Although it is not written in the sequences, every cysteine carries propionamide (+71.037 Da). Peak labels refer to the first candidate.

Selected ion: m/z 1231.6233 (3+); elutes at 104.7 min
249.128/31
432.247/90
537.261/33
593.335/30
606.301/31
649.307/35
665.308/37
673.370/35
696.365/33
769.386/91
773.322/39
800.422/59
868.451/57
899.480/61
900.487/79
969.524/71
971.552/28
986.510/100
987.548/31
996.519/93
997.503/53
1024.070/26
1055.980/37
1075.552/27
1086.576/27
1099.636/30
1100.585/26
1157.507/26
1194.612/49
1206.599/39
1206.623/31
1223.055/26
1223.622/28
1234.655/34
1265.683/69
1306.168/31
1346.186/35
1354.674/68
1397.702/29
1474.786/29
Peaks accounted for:
432.247 y(4)
769.386 y(6)
800.422 b(9)
868.451 y(7)
899.480 b(10)
986.510 b(11)
996.519 y(8)
1265.683 y(11)
1397.702 y(27)(2+)
Shortlist: {"EGSVSIVGAVSPPGGDFSDPVTSATLGIVQVFW(kyn)GLDK": "35%"}
Observed mass: 3691.848 Da

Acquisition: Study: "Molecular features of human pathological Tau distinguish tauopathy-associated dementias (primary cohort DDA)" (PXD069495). Taxonomy: Homo sapiens. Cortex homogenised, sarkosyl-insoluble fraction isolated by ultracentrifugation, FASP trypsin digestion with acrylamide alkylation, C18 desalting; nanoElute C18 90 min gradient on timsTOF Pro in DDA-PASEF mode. The protein sample was treated with trypsin for digestion. Run on timsTOF Pro.